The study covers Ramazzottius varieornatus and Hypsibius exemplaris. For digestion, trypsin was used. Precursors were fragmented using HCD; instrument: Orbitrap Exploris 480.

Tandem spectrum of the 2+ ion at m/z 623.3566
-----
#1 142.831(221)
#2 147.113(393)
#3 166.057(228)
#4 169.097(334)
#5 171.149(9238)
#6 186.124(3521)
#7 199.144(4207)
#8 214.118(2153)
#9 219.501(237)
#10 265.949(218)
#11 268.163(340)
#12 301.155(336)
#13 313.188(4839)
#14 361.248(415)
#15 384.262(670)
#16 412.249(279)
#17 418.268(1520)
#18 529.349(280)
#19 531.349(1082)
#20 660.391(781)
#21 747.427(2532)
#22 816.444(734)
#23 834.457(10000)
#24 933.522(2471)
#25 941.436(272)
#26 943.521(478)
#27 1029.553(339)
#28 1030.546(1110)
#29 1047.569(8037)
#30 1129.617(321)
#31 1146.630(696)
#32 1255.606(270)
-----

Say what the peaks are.
834.457 (y8), 171.149 (a2), 1047.569 (y10), 313.188 (b3), 199.144 (b2), 186.124 (int(VN-CO)), 747.427 (y7), 933.522 (y9), 214.118 (int(VN)), 418.268 (y4), 1030.546 (y10-NH3), 531.349 (y5), 660.391 (y6), 816.444 (y8-H2O), 1146.630 (y11), 384.262 (a4), 361.248 (y3), 147.113 (y1), 1029.553 (y10-H2O), 1129.617 (y11-NH3), 412.249 (b4)

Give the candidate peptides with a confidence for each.
VVNVSSELGTLK (prob. 0.99)

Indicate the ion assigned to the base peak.
Identity of m/z 834.457: y8 - the last 8 residues (SSELGTLK), charge 1+.